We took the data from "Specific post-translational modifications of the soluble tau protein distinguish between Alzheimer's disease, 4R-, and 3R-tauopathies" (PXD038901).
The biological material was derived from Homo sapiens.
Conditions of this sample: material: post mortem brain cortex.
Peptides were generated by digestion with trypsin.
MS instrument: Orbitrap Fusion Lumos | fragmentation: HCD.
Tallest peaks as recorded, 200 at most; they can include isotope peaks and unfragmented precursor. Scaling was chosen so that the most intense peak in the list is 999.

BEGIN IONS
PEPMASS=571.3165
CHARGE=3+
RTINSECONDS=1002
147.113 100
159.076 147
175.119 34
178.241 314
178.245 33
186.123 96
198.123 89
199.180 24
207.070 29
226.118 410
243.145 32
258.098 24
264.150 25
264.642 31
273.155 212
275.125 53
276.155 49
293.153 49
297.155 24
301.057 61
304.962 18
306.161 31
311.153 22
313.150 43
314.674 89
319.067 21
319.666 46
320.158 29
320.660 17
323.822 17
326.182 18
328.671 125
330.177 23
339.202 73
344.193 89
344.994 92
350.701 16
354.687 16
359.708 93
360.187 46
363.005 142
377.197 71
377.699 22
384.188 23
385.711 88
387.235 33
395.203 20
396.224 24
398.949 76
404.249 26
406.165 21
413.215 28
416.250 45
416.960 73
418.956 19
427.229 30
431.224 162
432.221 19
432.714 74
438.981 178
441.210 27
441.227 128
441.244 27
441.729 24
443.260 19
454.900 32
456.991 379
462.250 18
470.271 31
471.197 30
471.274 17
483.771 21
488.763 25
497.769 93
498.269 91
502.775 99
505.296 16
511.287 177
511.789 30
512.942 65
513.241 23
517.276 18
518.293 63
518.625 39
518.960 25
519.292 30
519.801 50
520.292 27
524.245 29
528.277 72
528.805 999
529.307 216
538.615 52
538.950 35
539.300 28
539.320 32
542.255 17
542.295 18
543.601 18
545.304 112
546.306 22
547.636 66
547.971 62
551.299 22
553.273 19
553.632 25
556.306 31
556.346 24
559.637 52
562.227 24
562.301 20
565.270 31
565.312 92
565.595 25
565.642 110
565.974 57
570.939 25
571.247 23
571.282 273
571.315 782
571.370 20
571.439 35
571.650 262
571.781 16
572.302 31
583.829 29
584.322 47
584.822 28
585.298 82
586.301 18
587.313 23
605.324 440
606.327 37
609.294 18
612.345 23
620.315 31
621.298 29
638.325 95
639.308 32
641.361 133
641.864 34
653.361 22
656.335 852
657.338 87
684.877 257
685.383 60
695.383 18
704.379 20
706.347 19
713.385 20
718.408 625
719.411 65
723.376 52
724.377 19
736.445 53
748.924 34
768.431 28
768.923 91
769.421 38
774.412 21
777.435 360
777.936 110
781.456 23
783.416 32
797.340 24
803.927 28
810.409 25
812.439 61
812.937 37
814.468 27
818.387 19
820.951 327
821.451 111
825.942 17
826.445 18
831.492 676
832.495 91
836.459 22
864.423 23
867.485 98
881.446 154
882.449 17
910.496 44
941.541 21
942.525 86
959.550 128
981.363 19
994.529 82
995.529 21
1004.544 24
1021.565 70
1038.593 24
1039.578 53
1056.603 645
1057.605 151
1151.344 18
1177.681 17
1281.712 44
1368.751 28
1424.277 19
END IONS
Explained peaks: 147.113 y1, 159.076 b2, 186.123 int. GK, 198.123 int. PQ-CO, 226.118 int. PQ, 243.145 int. NK, 264.642 b6++, 273.155 int. SGK, 276.155 y2, 313.150 int. SPQ, 319.666 b7-H2O++, 320.158 b7-NH3++, 320.660 b7-NH3++ isotope, 326.182 b4-H2O, 328.671 b7++, 330.177 int. SNK, 339.202 int. PQL, 344.193 b4, 350.701 y6-H2O++, 359.708 y6++, 360.187 int. SGKS, 377.197 b8++, 377.699 b8++ isotope, 404.249 y3, 413.215 b5-H2O, 416.250 y7++, 431.224 b5, 432.221 b9-H2O++, 432.714 b9-NH3++, 441.227 b9++, 441.244 int. KSPQ, 441.729 b9++ isotope, 443.260 int. LSNK, 488.763 b10-H2O++, 497.769 b10++, 498.269 b10++ isotope, 518.293 y4, 518.625 y14+++, 518.960 y14+++ isotope, 519.292 y14+++ 2nd isotope, 519.801 y9-H2O++, 528.277 b6, 528.805 y9++, 529.307 y9++ isotope, 539.320 int. PQLLS, 545.304 b11-H2O++, 547.636 y15+++, 547.971 y15+++ isotope, 565.312 precursor-H2O+++, 565.642 precursor-NH3+++, 565.974 precursor-NH3+++ isotope, 571.315 precursor+++, 571.650 precursor+++ isotope, 583.829 y10-H2O++, 584.322 y10-NH3++, 584.822 y10-NH3++ isotope, 587.313 y5-H2O, 605.324 y5, 606.327 y5 isotope, 638.325 b7-H2O, 639.308 b7-NH3, 641.361 y11++, 641.864 y11++ isotope, 653.361 int. PQLLSN, 656.335 b7, 657.338 b7 isotope, 684.877 y12++, 685.383 y12++ isotope, 718.408 y6, 719.411 y6 isotope, 748.924 y13++, 768.431 y14-H2O++, 768.923 y14-NH3++, 769.421 y14-NH3++ isotope, 774.412 b15-H2O++, 777.435 y14++, 777.936 y14++ isotope, 783.416 b15++, 812.439 y15-NH3++, 812.937 y15-NH3++ isotope, 814.468 y7-NH3, 820.951 y15++, 821.451 y15++ isotope, 831.492 y7, 832.495 y7 isotope, 864.423 b9-NH3, 881.446 b9, 882.449 b9 isotope, 941.541 y8-H2O, 942.525 y8-NH3, 959.550 y8, 994.529 b10, 995.529 b10 isotope, 1038.593 y9-H2O, 1039.578 y9-NH3, 1056.603 y9, 1057.605 y9 isotope, 1281.712 y11, 1368.751 y12
Peptide matches:
#1 ASGKSPQPQLLSNKEK	0.99
Modifications: none; Theoretical neutral mass: 1710.9264 Da; Precursor error: +0.7 ppm; Cleavages seen: 15 of 15; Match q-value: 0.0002; Source protein: Leucine--tRNA ligase, mitochondrial (LARS2, Q15031); Measured neutral mass: 1710.928 Da; Residues the ladder does not order: none